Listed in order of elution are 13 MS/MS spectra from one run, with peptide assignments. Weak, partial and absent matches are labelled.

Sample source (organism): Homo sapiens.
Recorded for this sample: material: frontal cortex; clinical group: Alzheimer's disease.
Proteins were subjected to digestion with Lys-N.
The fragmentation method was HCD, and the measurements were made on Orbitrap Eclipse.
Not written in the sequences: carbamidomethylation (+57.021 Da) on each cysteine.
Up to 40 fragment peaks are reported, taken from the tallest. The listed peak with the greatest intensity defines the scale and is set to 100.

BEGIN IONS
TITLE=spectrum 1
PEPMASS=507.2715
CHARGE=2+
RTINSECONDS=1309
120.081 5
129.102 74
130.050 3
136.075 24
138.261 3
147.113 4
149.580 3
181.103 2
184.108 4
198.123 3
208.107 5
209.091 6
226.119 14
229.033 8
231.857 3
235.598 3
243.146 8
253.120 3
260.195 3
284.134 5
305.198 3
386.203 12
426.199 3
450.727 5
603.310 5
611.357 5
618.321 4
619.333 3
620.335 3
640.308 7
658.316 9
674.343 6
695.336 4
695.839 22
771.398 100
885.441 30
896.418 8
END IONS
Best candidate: KNPAERADL
ID confidence: 0.95
Explained peaks: 226.119 = b2-NH3, 243.146 = b2, 386.203 = y7++, 603.310 = y5, 640.308 = int PAERAD, 674.343 = y6, 771.398 = y7, 885.441 = y8

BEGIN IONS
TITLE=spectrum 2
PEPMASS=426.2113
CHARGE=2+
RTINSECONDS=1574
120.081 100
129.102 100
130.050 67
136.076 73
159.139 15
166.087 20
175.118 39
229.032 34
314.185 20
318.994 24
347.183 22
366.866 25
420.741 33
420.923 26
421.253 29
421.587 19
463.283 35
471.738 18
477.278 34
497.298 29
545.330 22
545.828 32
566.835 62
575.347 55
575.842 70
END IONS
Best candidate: none found

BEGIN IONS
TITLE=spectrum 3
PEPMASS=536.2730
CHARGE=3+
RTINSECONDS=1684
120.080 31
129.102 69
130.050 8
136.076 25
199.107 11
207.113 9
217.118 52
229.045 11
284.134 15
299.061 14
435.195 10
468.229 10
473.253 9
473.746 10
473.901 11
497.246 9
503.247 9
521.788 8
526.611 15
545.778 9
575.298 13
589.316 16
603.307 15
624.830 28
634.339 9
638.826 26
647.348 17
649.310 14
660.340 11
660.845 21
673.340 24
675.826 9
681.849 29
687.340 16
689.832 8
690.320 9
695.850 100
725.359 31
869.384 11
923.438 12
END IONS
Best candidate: KRGGNRFEPYANPT
ID confidence: 0.90
Explained peaks: 120.080 = Imm-F, 136.076 = Imm-Y, 199.107 = y2-H2O, 217.118 = y2, 473.253 = b8++, 521.788 = b9++, 603.307 = b10++, 638.826 = b11++, 687.340 = b12-NH3++, 695.850 = b12++

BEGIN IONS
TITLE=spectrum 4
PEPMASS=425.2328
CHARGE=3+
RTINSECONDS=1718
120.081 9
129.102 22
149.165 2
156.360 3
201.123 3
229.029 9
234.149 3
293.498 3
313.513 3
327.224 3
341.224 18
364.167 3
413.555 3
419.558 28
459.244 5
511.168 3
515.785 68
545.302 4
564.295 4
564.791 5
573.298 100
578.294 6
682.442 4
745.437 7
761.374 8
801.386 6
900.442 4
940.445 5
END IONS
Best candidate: KDIRSEAERLG
ID confidence: 0.98
Explained peaks: 419.558 = parent-NH3+++, 459.244 = y8++, 515.785 = y9++, 545.302 = y5, 564.295 = y10-H2O++, 564.791 = y10-NH3++, 573.298 = y10++, 761.374 = y7, 900.442 = y8-NH3

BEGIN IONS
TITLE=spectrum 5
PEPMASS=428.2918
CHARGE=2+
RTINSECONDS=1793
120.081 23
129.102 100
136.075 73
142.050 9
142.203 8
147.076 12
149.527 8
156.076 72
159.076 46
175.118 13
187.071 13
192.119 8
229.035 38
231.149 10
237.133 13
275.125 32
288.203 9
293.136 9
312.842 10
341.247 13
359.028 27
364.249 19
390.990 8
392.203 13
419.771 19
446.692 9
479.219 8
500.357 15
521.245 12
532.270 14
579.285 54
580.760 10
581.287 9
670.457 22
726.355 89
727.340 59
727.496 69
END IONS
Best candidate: KGAVRILV
ID confidence: 0.40
Other contenders: KGAVVILR (confidence 0.15)
The evidence is split between these peptides.
Explained peaks (first sequence): 364.249 = y7++, 419.771 = parent-NH3++, 500.357 = y4, 670.457 = y6, 727.496 = y7

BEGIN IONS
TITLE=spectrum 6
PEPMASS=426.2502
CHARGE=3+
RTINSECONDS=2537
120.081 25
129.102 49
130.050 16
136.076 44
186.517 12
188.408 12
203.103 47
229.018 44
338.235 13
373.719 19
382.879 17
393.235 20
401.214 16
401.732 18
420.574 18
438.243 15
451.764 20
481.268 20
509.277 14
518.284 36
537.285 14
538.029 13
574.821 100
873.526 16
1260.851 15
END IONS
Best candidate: unknown

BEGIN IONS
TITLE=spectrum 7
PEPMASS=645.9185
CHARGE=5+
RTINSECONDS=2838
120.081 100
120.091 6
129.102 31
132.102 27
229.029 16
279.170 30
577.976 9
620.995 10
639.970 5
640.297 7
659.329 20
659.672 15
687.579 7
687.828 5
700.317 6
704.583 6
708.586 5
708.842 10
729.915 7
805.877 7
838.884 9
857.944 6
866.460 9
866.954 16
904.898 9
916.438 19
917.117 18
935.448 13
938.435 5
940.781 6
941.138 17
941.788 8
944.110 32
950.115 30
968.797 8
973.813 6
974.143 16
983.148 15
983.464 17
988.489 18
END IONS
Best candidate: KVKPPRPRAPESDTGDEDQDQERDTVFL
ID confidence: 0.90
Explained peaks: 120.081 = Imm-F, 132.102 = y1, 279.170 = y2, 577.976 = b16+++, 620.995 = b17+++, 659.329 = b18+++, 729.915 = b13++, 857.944 = b16-NH3++, 866.460 = b16++, 866.954 = b16++ isotope, 916.438 = b24+++, 950.115 = b25+++, 983.148 = b26+++, 988.489 = b18++

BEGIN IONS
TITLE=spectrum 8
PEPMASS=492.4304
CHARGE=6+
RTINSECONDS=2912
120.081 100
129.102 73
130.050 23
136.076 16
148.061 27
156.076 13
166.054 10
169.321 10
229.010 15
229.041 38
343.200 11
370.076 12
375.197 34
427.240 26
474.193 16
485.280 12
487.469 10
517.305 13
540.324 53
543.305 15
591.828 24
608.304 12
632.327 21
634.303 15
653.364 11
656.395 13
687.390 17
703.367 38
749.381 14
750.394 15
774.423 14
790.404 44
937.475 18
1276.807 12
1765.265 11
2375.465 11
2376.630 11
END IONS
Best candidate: unidentified

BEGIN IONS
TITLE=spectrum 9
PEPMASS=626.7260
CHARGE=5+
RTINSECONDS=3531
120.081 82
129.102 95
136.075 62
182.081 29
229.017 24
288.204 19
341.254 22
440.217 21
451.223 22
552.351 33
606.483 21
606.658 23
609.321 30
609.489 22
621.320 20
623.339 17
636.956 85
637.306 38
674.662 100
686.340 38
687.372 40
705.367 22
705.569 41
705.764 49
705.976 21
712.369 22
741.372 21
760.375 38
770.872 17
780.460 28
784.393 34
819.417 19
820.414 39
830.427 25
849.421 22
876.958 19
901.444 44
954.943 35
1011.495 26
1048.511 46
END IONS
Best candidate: KIVPNIDAGSIISDTERSDDGKESGKEIR
ID confidence: 0.90
Explained peaks: 288.204 = y2, 341.254 = b3, 440.217 = int PNID, 552.351 = b5, 636.956 = y17+++, 674.662 = y18+++, 712.369 = y19+++, 741.372 = y20+++, 760.375 = y21+++, 780.460 = b7, 954.943 = y17++, 1011.495 = y18++

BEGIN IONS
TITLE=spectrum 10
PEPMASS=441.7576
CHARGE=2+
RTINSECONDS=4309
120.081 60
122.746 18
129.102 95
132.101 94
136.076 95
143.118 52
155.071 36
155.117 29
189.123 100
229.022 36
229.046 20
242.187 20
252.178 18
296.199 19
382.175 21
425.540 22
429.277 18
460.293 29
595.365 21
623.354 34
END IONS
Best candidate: KIAFYAGL
ID confidence: 0.95
Explained peaks: 120.081 = Imm-F, 132.101 = y1, 136.076 = Imm-Y, 189.123 = y2, 242.187 = b2, 296.199 = b3-NH3, 382.175 = int AFY, 460.293 = b4, 623.354 = b5

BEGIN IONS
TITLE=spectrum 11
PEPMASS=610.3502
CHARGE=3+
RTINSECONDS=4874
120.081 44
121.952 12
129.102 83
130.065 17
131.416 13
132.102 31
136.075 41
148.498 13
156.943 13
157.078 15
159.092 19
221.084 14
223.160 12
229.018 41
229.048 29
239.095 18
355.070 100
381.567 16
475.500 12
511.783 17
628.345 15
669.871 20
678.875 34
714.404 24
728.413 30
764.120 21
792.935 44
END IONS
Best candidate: KLLSAEERISQTVEIL
ID confidence: 0.90
Explained peaks: 132.102 = y1, 669.871 = b12-H2O++, 678.875 = b12++, 728.413 = b13++, 792.935 = b14++

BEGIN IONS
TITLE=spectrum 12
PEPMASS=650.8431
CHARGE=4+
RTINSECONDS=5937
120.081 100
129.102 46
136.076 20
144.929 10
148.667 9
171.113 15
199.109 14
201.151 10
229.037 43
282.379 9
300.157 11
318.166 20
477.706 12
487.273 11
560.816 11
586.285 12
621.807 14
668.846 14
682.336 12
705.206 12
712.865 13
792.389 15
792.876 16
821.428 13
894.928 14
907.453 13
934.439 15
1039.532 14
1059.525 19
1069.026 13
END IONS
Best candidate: no peptide assigned

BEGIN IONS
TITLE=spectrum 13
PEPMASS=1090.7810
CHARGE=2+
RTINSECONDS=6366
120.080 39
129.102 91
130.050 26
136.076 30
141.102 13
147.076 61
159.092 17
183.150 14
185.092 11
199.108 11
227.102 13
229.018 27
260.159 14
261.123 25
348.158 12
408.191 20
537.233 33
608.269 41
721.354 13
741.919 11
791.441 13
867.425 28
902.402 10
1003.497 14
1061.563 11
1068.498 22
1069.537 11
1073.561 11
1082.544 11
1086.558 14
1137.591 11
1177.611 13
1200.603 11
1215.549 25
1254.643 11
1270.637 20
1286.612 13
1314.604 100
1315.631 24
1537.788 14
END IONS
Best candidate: no confident match